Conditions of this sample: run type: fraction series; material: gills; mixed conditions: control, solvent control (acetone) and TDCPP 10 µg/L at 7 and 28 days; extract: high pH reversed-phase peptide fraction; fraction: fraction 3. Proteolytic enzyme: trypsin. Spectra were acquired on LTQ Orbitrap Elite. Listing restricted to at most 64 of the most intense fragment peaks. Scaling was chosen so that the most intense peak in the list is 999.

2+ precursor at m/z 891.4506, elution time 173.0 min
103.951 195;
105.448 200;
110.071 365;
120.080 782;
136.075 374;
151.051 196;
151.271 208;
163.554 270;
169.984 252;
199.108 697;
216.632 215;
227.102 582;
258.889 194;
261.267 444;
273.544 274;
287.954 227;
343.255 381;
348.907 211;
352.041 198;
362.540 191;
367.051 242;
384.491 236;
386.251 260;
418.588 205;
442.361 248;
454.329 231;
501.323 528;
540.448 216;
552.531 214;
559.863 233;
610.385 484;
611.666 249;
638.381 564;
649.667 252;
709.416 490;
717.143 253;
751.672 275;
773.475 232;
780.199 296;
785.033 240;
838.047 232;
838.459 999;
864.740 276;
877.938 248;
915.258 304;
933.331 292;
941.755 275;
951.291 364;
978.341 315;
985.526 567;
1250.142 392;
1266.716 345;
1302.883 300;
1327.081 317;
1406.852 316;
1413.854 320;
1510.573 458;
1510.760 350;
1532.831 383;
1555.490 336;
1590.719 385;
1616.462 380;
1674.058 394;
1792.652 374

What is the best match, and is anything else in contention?
[+229.1629]-LTGHAEFYEPEFL - 98%

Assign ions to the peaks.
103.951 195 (?);
105.448 200 (?);
110.071 365 (imm H);
120.080 782 (imm F);
136.075 374 (imm Y);
151.051 196 (?);
151.271 208 (?);
163.554 270 (?);
169.984 252 (?);
199.108 697 (?);
216.632 215 (?);
227.102 582 (?);
258.889 194 (?);
261.267 444 (?);
273.544 274 (?);
287.954 227 (?);
343.255 381 (b1);
348.907 211 (?);
352.041 198 (?);
362.540 191 (?);
367.051 242 (?);
384.491 236 (?);
386.251 260 (?);
418.588 205 (?);
442.361 248 (?);
454.329 231 (?);
501.323 528 (b3);
540.448 216 (?);
552.531 214 (?);
559.863 233 (?);
610.385 484 (a4);
611.666 249 (?);
638.381 564 (b4);
649.667 252 (?);
709.416 490 (b5);
717.143 253 (?);
751.672 275 (?);
773.475 232 (?);
780.199 296 (?);
785.033 240 (?);
838.047 232 (?);
838.459 999 (b6);
864.740 276 (?);
877.938 248 (?);
915.258 304 (?);
933.331 292 (?);
941.755 275 (?);
951.291 364 (?);
978.341 315 (?);
985.526 567 (b7);
1250.142 392 (?);
1266.716 345 (?);
1302.883 300 (?);
1327.081 317 (?);
1406.852 316 (?);
1413.854 320 (?);
1510.573 458 (?);
1510.760 350 (?);
1532.831 383 (?);
1555.490 336 (?);
1590.719 385 (?);
1616.462 380 (?);
1674.058 394 (?);
1792.652 374 (?)

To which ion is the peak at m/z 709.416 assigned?
The peak at m/z 709.416 is assigned to b5, which represents the first 5 residues (LTGHA), charge 1+.

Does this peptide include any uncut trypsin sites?
None were missed.

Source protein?
Galectin domain-containing protein (MGAL_10B059575, A0A8B6H8S0), residues 544 to 556; number of other genes with the same peptide: 1.

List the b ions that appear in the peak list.
b1, b3, b4, b5, b6 and b7.